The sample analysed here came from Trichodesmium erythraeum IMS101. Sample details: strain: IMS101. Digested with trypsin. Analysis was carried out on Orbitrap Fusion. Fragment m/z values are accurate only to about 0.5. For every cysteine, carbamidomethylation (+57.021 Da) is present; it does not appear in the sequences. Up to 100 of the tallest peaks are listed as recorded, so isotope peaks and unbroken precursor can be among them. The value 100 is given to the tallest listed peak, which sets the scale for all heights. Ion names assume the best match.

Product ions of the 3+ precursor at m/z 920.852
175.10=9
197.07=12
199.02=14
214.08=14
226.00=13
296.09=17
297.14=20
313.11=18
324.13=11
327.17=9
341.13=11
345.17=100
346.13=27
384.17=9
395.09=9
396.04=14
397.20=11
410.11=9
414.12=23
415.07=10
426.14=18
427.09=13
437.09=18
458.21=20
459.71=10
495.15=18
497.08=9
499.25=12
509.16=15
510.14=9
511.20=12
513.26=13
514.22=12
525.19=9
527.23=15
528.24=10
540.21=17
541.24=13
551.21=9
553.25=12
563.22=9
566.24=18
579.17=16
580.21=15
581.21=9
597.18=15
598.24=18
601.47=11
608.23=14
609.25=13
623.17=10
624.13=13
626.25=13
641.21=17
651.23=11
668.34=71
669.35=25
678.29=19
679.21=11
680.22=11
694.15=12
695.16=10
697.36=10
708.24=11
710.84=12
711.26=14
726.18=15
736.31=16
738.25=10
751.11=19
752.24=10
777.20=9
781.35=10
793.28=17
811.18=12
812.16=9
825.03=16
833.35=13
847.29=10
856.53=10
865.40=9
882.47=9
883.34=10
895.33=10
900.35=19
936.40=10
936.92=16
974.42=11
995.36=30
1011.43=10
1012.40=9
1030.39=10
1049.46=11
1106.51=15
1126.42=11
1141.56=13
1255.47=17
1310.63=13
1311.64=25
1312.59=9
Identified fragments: 345.17 is y3 +PTK; 458.21 is y4 +L; 668.34 is y6 +PL; 781.35 is y7 +I; 882.47 is y8 +T; 1011.43 is y9 +E; 1310.63 is y12 +GLE; 527.23 is b5; 626.25 is b6 +V; 697.36 is b7 +A; 726.18 is b15²⁺; 327.17 is y3-H2O; 197.07 is b2-H2O; 296.09 is b3-H2O; 811.18 is b17²⁺ or y15-H2O²⁺
Leading candidate: ITVNVVAPGAAENTIGLEETIPLLPTK, fairly high
Bonds covered: 10 of 26; Order not shown by the fragments: I1-V5, P8-I15, G16-E18, P22-L23, P25-K27